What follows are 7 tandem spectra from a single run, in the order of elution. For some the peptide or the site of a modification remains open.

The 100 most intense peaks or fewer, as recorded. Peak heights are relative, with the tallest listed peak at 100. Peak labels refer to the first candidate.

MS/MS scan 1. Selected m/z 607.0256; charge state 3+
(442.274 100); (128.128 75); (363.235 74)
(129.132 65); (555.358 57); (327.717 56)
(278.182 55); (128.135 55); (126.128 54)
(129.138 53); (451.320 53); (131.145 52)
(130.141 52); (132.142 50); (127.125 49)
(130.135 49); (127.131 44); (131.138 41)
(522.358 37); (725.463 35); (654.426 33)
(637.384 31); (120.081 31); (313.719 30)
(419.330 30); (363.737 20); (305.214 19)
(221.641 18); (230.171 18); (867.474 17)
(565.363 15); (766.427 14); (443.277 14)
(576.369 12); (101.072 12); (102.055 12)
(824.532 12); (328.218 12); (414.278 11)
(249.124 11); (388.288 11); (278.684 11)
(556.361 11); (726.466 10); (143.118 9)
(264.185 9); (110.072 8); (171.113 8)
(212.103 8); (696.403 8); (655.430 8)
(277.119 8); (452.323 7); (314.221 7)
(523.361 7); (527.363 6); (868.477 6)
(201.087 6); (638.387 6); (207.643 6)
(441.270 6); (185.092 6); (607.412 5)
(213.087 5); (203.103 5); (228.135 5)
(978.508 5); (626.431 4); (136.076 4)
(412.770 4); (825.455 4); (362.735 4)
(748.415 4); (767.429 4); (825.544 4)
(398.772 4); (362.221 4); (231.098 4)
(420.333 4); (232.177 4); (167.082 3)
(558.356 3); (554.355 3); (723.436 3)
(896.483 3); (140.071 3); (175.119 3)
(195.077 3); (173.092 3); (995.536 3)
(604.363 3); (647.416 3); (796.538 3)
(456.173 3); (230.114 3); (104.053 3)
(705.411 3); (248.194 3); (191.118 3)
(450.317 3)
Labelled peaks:
* 451.320 = y1 +K(+304.21)
* 522.358 = y2 +A
* 637.384 = y3 +D
* 766.427 = y4 +E
* 867.474 = y5 +T
* 995.536 = y6 +Q
* 442.274 = b1 +(+304.21)-H
* 221.641 = b1^2
* 555.358 = b2 +L
* 278.182 = b2^2
* 654.426 = b3 +V
* 327.717 = b3^2
* 725.463 = b4 +A
* 363.235 = b4^2
* 824.532 = b5 +V
* 412.770 = b5^2
* 748.415 = y4-H2O
* 978.508 = y6-NH3
* 414.278 = a1
* 527.363 = a2
* 626.431 = a3
* 796.538 = a5
* 143.118 = internal-VA-CO
* 171.113 = internal-VA
* 203.103 = internal-TE-CO
* 212.103 = internal-QT-H2O
* 213.087 = internal-TE-H2O
* 228.135 = internal-VQ
* 230.114 = internal-QT
* 231.098 = internal-TE
* 101.072 = Q immonium
* 102.055 = E immonium
* 110.072 = H immonium
* 305.214 = whole tag
* 126.128 = tag reporter
* 127.125 = tag reporter
* 127.131 = tag reporter
* 128.128 = tag reporter
* 128.135 = tag reporter
* 129.132 = tag reporter
* 129.138 = tag reporter
* 130.135 = tag reporter
* 130.141 = tag reporter
* 131.138 = tag reporter
* 131.145 = tag reporter
* 132.142 = tag reporter
* 278.684 = b2^2+i
* 328.218 = b3^2+i
* 363.737 = b4^2+i
* 443.277 = b1+i
* 452.323 = y1+i
* 523.361 = y2+i
* 556.361 = b2+i
* 638.387 = y3+i
* 655.430 = b3+i
* 726.466 = b4+i
* 767.429 = y4+i
* 868.477 = y5+i
ID: (+304.21)-HLVAVQTEDAK(+304.21)
Probability correct: 99%
Calculated monoisotopic mass: 1818.0496 Da | Precursor error: +2.9 ppm

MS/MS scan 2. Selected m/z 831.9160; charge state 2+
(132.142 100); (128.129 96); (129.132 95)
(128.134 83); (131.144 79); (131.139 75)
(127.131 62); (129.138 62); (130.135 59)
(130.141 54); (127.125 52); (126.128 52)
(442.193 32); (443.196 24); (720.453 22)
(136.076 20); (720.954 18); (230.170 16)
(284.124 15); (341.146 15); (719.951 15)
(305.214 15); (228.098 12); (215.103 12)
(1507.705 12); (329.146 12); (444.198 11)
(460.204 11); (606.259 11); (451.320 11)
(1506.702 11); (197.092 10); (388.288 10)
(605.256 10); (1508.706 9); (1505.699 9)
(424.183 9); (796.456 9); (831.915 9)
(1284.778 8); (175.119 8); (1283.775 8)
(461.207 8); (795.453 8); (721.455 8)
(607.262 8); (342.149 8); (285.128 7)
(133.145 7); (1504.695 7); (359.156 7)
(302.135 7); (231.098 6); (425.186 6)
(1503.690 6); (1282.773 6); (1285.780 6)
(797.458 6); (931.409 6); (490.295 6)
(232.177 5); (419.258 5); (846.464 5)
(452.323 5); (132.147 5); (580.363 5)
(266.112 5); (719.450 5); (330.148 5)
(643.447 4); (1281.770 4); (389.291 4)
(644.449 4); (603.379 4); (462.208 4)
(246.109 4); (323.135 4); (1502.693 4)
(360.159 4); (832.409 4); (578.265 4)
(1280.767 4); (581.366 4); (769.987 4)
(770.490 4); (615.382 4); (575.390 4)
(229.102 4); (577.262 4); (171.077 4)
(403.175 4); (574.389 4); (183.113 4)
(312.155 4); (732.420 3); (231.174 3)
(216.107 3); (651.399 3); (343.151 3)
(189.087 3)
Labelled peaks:
* 175.119 = y1 +R
* 931.409 = y7
* 419.258 = b1 +(+304.21)-N
* 490.295 = b2 +A
* 603.379 = b3 +L
* 732.420 = b4 +E
* 846.464 = b5 +N
* 403.175 = y3-NH3
* 578.265 = y9-H2O^2
* 831.915 = parent^2
* 136.076 = Y immonium
* 305.214 = whole tag
* 126.128 = tag reporter
* 127.125 = tag reporter
* 127.131 = tag reporter
* 128.129 = tag reporter
* 128.134 = tag reporter
* 129.132 = tag reporter
* 129.138 = tag reporter
* 130.135 = tag reporter
* 130.141 = tag reporter
* 131.139 = tag reporter
* 131.144 = tag reporter
* 132.142 = tag reporter
* 132.147 = tag reporter
* 133.145 = tag reporter
ID: (+304.21)-NALENYAYNMR
Probability correct: 90%
Calculated monoisotopic mass: 1661.8156 Da | Precursor error: +1.1 ppm

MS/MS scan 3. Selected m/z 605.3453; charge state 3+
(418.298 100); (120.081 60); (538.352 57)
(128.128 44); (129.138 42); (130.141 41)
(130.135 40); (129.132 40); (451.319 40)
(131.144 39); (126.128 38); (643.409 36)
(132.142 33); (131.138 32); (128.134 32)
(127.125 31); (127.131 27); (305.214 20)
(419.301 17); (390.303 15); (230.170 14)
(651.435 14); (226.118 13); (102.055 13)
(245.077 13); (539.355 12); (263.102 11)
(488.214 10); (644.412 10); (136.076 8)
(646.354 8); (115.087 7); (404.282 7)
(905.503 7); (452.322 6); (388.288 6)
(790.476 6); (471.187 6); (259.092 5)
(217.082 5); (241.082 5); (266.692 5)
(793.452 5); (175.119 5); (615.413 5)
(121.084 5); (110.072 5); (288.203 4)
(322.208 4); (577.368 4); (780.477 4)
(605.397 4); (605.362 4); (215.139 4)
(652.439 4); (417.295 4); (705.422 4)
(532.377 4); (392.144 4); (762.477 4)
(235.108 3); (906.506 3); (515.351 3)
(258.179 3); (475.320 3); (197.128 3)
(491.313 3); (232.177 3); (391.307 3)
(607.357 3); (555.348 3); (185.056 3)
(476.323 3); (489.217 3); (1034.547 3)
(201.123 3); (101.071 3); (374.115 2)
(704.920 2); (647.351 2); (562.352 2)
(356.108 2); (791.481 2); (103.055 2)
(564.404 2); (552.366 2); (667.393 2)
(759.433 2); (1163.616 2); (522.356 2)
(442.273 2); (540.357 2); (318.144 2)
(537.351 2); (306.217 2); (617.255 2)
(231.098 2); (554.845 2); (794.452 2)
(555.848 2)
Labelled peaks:
* 451.319 = y1 +K(+304.21)
* 538.352 = y2 +S
* 651.435 = y3 +L
* 780.477 = y4 +E
* 418.298 = b1 +(+304.21)-L
* 515.351 = b2 +P
* 643.409 = b3 +Q
* 790.476 = b4 +F
* 905.503 = b5 +D
* 1034.547 = b6 +E
* 390.303 = a1
* 615.413 = a3
* 762.477 = a4
* 201.123 = internal-LS
* 217.082 = internal-DE-CO
* 226.118 = internal-PQ
* 231.098 = internal-EE-CO
* 235.108 = internal-FD-CO
* 241.082 = internal-EE-H2O
* 245.077 = internal-DE
* 259.092 = internal-EE
* 263.102 = internal-FD
* 392.144 = internal-FDE
* 488.214 = internal-PQFD
* 617.255 = internal-PQFDE
* 101.071 = Q immonium
* 102.055 = E immonium
* 120.081 = F immonium
* 305.214 = whole tag
* 126.128 = tag reporter
* 127.125 = tag reporter
* 127.131 = tag reporter
* 128.128 = tag reporter
* 128.134 = tag reporter
* 129.132 = tag reporter
* 129.138 = tag reporter
* 130.135 = tag reporter
* 130.141 = tag reporter
* 131.138 = tag reporter
* 131.144 = tag reporter
* 132.142 = tag reporter
* 121.084 = F immonium+i
* 306.217 = whole tag+i
* 391.307 = a1+i
* 419.301 = b1+i
* 452.322 = y1+i
* 489.217 = internal-PQFD+i
* 539.355 = y2+i
* 540.357 = y2+2i
* 644.412 = b3+i
* 652.439 = y3+i
* 791.481 = b4+i
* 906.506 = b5+i
ID: (+304.21)-LPQFDEELSK(+304.21)
Probability correct: 99%
Calculated monoisotopic mass: 1813.0119 Da | Precursor error: +1.2 ppm

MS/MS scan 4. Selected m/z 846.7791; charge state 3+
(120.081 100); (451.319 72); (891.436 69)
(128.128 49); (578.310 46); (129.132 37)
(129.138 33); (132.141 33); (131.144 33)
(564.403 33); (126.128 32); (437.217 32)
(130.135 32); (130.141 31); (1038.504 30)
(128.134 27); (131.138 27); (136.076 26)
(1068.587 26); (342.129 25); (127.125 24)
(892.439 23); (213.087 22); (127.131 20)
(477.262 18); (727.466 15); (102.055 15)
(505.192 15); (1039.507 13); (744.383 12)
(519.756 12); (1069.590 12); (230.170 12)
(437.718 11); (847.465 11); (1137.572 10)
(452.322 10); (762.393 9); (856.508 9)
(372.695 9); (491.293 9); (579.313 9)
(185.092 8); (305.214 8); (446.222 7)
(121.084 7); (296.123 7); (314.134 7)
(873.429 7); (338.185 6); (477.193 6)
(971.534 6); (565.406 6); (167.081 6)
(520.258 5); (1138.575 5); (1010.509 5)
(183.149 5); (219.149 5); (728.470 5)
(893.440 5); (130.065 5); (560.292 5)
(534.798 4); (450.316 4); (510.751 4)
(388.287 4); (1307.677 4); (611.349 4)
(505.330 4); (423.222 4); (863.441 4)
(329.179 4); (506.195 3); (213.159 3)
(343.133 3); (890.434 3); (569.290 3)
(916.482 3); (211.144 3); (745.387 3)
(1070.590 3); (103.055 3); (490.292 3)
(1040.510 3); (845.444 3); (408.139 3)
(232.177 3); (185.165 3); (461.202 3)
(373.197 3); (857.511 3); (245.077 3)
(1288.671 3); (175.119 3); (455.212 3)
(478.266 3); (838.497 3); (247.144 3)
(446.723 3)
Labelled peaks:
* 451.319 = y1 +K(+304.21)
* 564.403 = y2 +I
* 727.466 = y3 +Y
* 856.508 = y4 +E
* 971.534 = y5 +D
* 1068.587 = y6 +P
* 534.798 = y6^2
* 1288.671 = y8 +GY
* 477.262 = b2 +(+304.21)-GD
* 578.310 = b3 +T
* 762.393 = b5 +PS
* 891.436 = b6 +E
* 1038.504 = b7 +F
* 1137.572 = b8 +V
* 1307.677 = b10 +LG
* 838.497 = y4-H2O
* 744.383 = b5-H2O
* 873.429 = b6-H2O
* 863.441 = a6
* 1010.509 = a7
* 167.081 = internal-PS-H2O
* 185.092 = internal-PS
* 185.165 = internal-VL-CO
* 213.087 = internal-PD
* 213.159 = internal-VL
* 219.149 = internal-FV-CO
* 245.077 = internal-DE
* 247.144 = internal-FV
* 296.123 = internal-DTP-H2O
* 314.134 = internal-DTP
* 342.129 = internal-PDE
* 408.139 = internal-DEY
* 461.202 = internal-PSEF
* 505.192 = internal-YPDE
* 102.055 = E immonium
* 120.081 = F immonium
* 136.076 = Y immonium
* 305.214 = whole tag
* 126.128 = tag reporter
* 127.125 = tag reporter
* 127.131 = tag reporter
* 128.128 = tag reporter
* 128.134 = tag reporter
* 129.132 = tag reporter
* 129.138 = tag reporter
* 130.135 = tag reporter
* 130.141 = tag reporter
* 131.138 = tag reporter
* 131.144 = tag reporter
* 132.141 = tag reporter
* 121.084 = F immonium+i
* 343.133 = internal-PDE+i
* 452.322 = y1+i
* 478.266 = b2+i
* 506.195 = internal-YPDE+i
* 565.406 = y2+i
* 579.313 = b3+i
* 728.470 = y3+i
* 745.387 = b5-H2O+i
* 857.511 = y4+i
* 892.439 = b6+i
* 893.440 = b6+2i
* 1039.507 = b7+i
* 1040.510 = b7+2i
* 1069.590 = y6+i
* 1070.590 = y6+2i
* 1138.575 = b8+i
ID: (+304.21)-GDTPSEFVLGYPDEYIK(+304.21)
Probability correct: 99%
Calculated monoisotopic mass: 2537.3187 Da | Precursor error: -1.3 ppm

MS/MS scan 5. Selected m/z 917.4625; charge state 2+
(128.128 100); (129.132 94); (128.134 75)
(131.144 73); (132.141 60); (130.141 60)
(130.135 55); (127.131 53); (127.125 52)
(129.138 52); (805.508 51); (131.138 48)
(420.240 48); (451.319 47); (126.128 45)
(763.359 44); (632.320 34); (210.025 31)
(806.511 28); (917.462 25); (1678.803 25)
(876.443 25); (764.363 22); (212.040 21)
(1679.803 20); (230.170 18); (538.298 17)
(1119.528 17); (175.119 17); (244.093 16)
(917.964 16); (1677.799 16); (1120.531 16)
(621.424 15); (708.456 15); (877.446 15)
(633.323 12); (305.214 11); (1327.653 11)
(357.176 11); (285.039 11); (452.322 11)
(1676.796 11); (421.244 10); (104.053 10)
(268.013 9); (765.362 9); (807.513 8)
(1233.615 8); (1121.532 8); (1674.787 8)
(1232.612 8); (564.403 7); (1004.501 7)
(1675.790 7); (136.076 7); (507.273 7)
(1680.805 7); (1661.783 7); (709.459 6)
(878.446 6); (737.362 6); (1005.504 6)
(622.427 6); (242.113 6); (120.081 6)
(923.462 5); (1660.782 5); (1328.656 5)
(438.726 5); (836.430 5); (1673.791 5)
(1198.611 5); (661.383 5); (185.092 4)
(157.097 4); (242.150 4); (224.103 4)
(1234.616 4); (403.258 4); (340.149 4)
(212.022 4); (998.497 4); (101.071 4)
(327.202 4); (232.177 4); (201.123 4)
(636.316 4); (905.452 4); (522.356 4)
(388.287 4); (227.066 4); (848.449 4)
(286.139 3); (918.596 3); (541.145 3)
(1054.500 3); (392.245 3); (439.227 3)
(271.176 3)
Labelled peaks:
* 175.119 = y1 +R
* 538.298 = y4 +SYL
* 998.497 = y8
* 1198.611 = y10 +TV
* 1327.653 = y11 +E
* 392.245 = b1 +(+304.21)-S
* 507.273 = b2 +D
* 636.316 = b3 +E
* 737.362 = b4 +T
* 836.430 = b5 +V
* 923.462 = b6 +S
* 1054.500 = b7 +M
* 271.176 = y2-NH3
* 905.452 = b6-H2O
* 917.462 = parent^2
* 104.053 = M immonium
* 136.076 = Y immonium
* 305.214 = whole tag
* 126.128 = tag reporter
* 127.125 = tag reporter
* 127.131 = tag reporter
* 128.128 = tag reporter
* 128.134 = tag reporter
* 129.132 = tag reporter
* 129.138 = tag reporter
* 130.135 = tag reporter
* 130.141 = tag reporter
* 131.138 = tag reporter
* 131.144 = tag reporter
* 132.141 = tag reporter
* 917.964 = parent^2+i
* 1328.656 = y11+i
ID: (+304.21)-SDETVSMIESYLR
Probability correct: 99%
Calculated monoisotopic mass: 1832.9151 Da | Precursor error: -2.5 ppm

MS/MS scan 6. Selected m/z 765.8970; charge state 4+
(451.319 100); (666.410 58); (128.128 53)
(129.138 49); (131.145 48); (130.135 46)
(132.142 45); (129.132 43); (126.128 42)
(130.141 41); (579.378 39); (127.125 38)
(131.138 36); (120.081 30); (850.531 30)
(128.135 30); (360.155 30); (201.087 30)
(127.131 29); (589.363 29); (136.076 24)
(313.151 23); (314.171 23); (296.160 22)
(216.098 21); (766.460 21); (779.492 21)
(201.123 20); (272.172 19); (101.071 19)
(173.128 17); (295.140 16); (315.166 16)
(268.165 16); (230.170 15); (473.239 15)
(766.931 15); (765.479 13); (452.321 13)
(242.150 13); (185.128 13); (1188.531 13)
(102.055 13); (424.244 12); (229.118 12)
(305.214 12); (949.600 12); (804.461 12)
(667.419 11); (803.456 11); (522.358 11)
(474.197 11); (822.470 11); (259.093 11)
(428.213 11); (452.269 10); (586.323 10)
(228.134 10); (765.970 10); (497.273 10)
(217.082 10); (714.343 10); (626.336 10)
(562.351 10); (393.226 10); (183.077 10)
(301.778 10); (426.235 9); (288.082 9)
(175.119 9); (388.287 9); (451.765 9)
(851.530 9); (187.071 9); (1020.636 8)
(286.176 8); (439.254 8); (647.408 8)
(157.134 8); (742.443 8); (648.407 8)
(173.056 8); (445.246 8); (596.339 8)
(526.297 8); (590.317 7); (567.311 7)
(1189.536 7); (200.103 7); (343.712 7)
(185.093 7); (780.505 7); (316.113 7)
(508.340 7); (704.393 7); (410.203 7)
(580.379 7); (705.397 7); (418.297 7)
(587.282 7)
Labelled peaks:
* 451.319 = y1 +K(+304.21)
* 579.378 = y2 +Q
* 666.410 = y3 +S
* 779.492 = y4 +L
* 850.531 = y5 +A
* 949.600 = y6 +V
* 1020.636 = y7 +A
* 201.087 = b2 +(+42.01)-AS
* 314.171 = b3 +L
* 428.213 = b4 +N
* 562.351 = y2-NH3
* 183.077 = b2-H2O
* 296.160 = b3-H2O
* 410.203 = b4-H2O
* 286.176 = a3
* 242.150 = internal-AVA
* 288.082 = internal-GDD
* 295.140 = internal-PSQ-H2O
* 313.151 = internal-PSQ
* 315.166 = internal-SLN
* 316.113 = internal-DAE
* 360.155 = internal-PFD
* 426.235 = internal-PSQL
* 473.239 = internal-PFDL
* 474.197 = internal-NPFD
* 497.273 = internal-PSQLA
* 586.323 = internal-PFDLL
* 596.339 = internal-PSQLAV
* 101.071 = Q immonium
* 102.055 = E immonium
* 120.081 = F immonium
* 305.214 = whole tag
* 126.128 = tag reporter
* 127.125 = tag reporter
* 127.131 = tag reporter
* 128.128 = tag reporter
* 128.135 = tag reporter
* 129.132 = tag reporter
* 129.138 = tag reporter
* 130.135 = tag reporter
* 130.141 = tag reporter
* 131.138 = tag reporter
* 131.145 = tag reporter
* 132.142 = tag reporter
* 452.321 = y1+i
* 580.379 = y2+i
* 667.419 = y3+i
* 851.530 = y5+i
ID: (+42.01)-ASLNPFDLLGDDAEDPSQLAVALSQK(+304.21)
Probability correct: 90%
Calculated monoisotopic mass: 3059.5624 Da | Precursor error: -1.1 ppm

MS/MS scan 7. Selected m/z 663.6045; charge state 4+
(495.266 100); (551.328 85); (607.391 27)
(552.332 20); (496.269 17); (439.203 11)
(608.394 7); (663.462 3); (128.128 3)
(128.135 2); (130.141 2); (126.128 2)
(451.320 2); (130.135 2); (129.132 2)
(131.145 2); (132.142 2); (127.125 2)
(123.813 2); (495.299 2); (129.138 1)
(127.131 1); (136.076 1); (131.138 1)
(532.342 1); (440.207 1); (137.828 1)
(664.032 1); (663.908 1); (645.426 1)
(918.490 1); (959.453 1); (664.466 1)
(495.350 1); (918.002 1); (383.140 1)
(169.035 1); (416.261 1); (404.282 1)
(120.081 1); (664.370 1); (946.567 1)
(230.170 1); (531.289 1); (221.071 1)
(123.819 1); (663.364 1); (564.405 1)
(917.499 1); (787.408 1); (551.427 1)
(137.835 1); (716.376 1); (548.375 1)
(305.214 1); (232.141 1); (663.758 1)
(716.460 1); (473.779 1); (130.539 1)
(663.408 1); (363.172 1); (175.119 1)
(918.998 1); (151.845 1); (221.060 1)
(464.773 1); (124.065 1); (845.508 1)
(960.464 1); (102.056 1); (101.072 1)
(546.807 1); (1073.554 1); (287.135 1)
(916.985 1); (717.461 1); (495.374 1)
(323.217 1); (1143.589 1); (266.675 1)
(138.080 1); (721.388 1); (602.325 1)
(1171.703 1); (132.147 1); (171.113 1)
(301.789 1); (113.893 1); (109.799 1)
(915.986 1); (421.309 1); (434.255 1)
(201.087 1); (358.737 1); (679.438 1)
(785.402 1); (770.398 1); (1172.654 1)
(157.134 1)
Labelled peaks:
* 175.119 = y1 +R
* 232.141 = y2 +G
* 416.261 = y4 +AI
* 531.289 = y5 +D
* 602.325 = y6 +A
* 716.376 = y7 +N
* 787.408 = y8 +A
* 959.453 = y10 +GD
* 1143.589 = y12 +AL
* 404.282 = b1 +(+304.21)-V
* 532.342 = b2 +Q
* 645.426 = b3 +L
* 716.460 = b4 +A
* 845.508 = b5 +E
* 946.567 = b6 +T
* 101.072 = Q immonium
* 102.056 = E immonium
* 136.076 = Y immonium
* 305.214 = whole tag
* 126.128 = tag reporter
* 127.125 = tag reporter
* 127.131 = tag reporter
* 128.128 = tag reporter
* 128.135 = tag reporter
* 129.132 = tag reporter
* 129.138 = tag reporter
* 130.135 = tag reporter
* 130.141 = tag reporter
* 131.138 = tag reporter
* 131.145 = tag reporter
* 132.142 = tag reporter
* 132.147 = tag reporter
* 717.461 = b4+i
* 960.464 = y10+i
ID: (+304.21)-VQLAETYLSQAALGDANADAIGR
Probability correct: 60%
Close rivals: something unlisted, 40%

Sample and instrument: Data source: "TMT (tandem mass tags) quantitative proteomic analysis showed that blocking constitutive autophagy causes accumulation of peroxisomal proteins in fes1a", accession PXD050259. Origin (species): Arabidopsis thaliana. Recorded for this sample: material: seedlings; medium: MS solid medium. The enzyme used for digestion was trypsin. The spectra come from Q Exactive HF, and fragmentation was by HCD.